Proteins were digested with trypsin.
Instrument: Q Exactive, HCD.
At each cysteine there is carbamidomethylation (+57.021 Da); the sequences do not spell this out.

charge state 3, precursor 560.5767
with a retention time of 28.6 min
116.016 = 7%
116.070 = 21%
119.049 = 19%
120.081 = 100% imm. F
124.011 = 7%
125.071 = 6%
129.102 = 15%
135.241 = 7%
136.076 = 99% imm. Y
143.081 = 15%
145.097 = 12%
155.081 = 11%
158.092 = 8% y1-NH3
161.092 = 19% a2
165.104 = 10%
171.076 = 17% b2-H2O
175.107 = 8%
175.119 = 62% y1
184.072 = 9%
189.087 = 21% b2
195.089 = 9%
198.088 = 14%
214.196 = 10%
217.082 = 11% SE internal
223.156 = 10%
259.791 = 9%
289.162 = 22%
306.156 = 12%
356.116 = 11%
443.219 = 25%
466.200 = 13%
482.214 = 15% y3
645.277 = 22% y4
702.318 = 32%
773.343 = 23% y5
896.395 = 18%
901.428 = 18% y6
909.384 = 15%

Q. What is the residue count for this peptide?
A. A total of 13 residues.

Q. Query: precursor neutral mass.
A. 1678.708 Da, where the mass equals 3 times (m/z − 1.00728).

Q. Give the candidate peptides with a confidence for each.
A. TSEMNTDKQYFCR [99%]

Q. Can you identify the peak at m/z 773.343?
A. At m/z 773.343 the ion is y5, which denotes the last 5 residues (QYFCR), charge 1+.